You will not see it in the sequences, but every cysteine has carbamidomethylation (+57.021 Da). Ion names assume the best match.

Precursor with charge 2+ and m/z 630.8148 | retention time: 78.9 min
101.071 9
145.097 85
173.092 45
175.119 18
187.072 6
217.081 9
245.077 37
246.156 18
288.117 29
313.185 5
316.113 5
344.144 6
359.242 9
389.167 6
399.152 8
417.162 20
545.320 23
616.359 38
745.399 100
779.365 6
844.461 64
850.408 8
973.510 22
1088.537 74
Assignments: 175.119 [y1]; 246.156 [y2]; 359.242 [y3]; 545.320 [y4]; 616.359 [y5]; 745.399 [y6]; 844.461 [y7]; 973.510 [y8]; 1088.537 [y9]; 173.092 [b2]; 288.117 [b3]; 417.162 [b4]; 399.152 [b4-H2O]; 145.097 [a2]; 389.167 [a4]; 187.072 [AD internal]; 217.081 [DE-CO internal]; 245.077 [DE internal]; 316.113 [ADE internal]; 344.144 [DEV internal]
Likeliest peptide: TADEVEAWIAR - very strong
Monoisotopic mass: 1259.6146 Da; Error: +0.3 ppm; Matched intensity: 96%; Backbone bonds with an ion: 9 of 10; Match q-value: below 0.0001; Observed mass: 1259.615 Da; Residues the ladder does not order: T1-A2

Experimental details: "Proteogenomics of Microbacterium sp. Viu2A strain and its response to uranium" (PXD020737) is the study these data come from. This sample is of Microbacterium sp. origin. Sample details: strain: Viu2A. Peptides were generated by digestion with trypsin. Data acquired on Q Exactive HF.